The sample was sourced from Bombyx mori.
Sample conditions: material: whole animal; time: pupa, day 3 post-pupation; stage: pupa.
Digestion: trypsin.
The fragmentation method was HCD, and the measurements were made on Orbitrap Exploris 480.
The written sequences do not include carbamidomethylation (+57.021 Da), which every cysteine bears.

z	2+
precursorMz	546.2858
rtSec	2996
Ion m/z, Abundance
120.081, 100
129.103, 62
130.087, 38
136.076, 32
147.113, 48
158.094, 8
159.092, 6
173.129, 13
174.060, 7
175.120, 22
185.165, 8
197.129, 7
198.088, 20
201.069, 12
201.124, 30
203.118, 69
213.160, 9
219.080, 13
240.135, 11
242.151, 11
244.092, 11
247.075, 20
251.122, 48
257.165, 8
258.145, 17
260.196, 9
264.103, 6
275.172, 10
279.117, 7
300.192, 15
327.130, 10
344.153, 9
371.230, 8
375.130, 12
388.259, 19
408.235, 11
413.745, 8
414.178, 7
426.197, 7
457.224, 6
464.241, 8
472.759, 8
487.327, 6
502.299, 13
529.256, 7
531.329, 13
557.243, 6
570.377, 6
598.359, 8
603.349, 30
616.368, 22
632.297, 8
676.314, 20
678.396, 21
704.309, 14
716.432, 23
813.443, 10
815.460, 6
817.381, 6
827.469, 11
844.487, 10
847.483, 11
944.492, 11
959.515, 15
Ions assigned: y1 +K (147.11) | y2 +L (260.20) | y3 +Q (388.26) | y4 +N (502.30) | y5 +T (603.35) | y6 +L (716.43) | y7 +Q (844.49) | y8 +D (959.52) | b2 +MD (247.08) | b3 +Q (375.13) | y1-H2O (129.10) | y1-NH3 (130.09) | y3-NH3 (371.23) | y7-NH3 (827.47) | y7-H2O 2+ (413.75) | a2 (219.08)
Proposed sequence: MDQLTNQLK isolated at M+1 (0.90)
Modifications: none
Chemical formula: C45H79N13O16S
Matched intensity: 32%
Bond coverage: 8 of 8
Observed mass: 1090.557 Da (M+1 peak)
Stretches of unproven order: none
Apparently also in the isolation window: FEHFVASVR [z=2] - y1 (175.12) | b3 (414.18) | y5 (531.33) | y6 (678.40) | y8 (944.49)